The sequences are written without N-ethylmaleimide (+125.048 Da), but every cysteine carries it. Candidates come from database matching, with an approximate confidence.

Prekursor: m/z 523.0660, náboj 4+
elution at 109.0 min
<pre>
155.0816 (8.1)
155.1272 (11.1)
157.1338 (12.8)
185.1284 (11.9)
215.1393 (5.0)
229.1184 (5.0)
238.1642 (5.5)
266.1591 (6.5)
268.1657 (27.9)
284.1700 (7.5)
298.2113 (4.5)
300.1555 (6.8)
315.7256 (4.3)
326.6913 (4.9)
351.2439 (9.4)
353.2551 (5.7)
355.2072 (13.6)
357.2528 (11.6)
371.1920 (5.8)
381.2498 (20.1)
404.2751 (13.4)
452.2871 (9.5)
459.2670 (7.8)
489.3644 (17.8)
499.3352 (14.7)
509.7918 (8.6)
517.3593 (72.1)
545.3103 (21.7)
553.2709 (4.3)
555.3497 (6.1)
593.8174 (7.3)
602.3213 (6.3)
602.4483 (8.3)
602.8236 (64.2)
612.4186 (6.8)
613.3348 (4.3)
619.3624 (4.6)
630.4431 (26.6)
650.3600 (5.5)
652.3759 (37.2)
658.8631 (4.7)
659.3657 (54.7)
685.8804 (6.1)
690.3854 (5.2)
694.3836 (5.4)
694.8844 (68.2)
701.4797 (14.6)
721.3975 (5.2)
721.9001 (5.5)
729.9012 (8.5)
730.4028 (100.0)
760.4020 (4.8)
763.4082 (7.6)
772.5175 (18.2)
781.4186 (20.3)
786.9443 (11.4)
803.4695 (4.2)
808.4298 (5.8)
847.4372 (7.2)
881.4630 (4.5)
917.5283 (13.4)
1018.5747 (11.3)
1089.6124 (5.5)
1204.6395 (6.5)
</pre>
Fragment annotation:
y1 155.1272
y2 284.1700
y3 355.2072
y6 652.3759
y6++ 326.6913
y7 781.4186
y8 917.5283
y8++ 459.2670
y9 1018.5747
y9++ 509.7918
y10 1089.6124
y10++ 545.3103
y11 1204.6395
y11++ 602.8236
y12++ 659.3657
y13++ 694.8844
y14++ 730.4028
y15++ 786.9443
b4 404.2751
b5 517.3593
b6 630.4431
b6++ 315.7256
b7 701.4797
b7++ 351.2439
b8 772.5175
y2-H2O 266.1591
y7-H2O 763.4082
y11-H2O++ 593.8174
y12-H2O++ 650.3600
y13-H2O++ 685.8804
y14-H2O++ 721.3975
a5 489.3644
a6 602.4483
PG internal 155.0816
LA-CO internal 157.1338
LA internal 185.1284
LD internal 229.1184
TK[Label:13C(6)15N(2)] internal 238.1642
IPG internal 268.1657
LLA internal 298.2113
ALD internal 300.1555
AALD internal 371.1920
IPGL internal 381.2498
PGLLA internal 452.2871
y14-H2O++ iso1 721.9001
Proposed peptides:
1) K[Label:13C(6)15N(2)]IPGLLAALDATK[Label:13C(6)15N(2)]EPSIAEK[Label:13C(6)15N(2)], very strong, 99%
PTMs: a heavy SILAC label on K1, a heavy SILAC label on K13 and a heavy SILAC label on K20
Theoretical neutral mass: 2088.2257 Da
Precursor mass error: +4.4 ppm
Matched intensity: 87%
Cleavages seen: 14 of 19
Neutral mass: 2088.235 Da
Order not fixed by the main ion series: K1-G4, P15-I17

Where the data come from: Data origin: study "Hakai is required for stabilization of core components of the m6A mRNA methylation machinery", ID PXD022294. The material is from Drosophila melanogaster. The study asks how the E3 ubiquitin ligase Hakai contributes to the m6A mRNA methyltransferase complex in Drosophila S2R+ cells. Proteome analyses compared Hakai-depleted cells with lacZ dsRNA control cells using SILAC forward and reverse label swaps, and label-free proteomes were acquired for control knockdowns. Sample conditions: strain: S2R+; material: cells; silac mix: Hakai knockdown (heavy) vs lacZ control knockdown (light), forward. Digest: trypsin. Run on Q Exactive Plus, fragmented with HCD.